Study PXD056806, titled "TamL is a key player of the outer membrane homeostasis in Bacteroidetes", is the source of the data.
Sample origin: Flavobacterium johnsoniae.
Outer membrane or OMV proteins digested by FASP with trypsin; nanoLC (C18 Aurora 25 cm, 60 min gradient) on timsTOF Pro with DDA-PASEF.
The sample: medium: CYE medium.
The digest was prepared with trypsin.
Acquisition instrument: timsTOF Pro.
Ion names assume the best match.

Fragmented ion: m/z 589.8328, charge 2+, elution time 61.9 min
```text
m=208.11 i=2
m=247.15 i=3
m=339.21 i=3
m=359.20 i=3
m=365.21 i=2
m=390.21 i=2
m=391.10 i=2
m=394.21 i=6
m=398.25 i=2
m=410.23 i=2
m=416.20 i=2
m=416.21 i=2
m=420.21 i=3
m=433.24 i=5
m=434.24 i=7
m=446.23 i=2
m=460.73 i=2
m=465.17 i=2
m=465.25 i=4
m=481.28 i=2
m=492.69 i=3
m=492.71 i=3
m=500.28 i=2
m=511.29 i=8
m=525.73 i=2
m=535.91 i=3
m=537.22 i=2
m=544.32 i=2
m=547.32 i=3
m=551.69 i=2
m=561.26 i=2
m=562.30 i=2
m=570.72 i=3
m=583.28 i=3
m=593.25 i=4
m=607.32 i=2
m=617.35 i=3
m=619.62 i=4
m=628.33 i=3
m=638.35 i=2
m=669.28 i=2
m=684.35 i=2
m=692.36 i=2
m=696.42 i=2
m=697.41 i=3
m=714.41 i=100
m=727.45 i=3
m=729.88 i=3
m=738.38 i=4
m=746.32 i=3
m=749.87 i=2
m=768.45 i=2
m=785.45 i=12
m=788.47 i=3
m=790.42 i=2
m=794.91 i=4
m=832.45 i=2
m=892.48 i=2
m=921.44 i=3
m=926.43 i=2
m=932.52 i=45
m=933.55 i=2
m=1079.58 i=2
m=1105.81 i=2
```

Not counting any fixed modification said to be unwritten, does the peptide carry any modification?
No reportable modification.

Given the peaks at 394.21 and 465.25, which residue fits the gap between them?
The gap is 71.04, which matches alanine (A), residue mass 71.04.

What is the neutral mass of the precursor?
1177.651 Da; that is (m/z − 1.00728) times 2.

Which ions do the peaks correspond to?
433.24 -> y4, 714.41 -> y7, 785.45 -> y8, 932.52 -> y9, 1079.58 -> y10, 247.15 -> b2, 394.21 -> b3, 465.25 -> b4, 562.30 -> b5, 416.21 -> y4-NH3, 511.29 -> int PAIQT

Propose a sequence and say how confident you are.
1. VFFAPAIQTGK: 99%

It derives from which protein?
Outer membrane receptor proteins, mostly Fe transport (SAMN05444388_103225, A0A1M5KUY8), residues 382 to 392.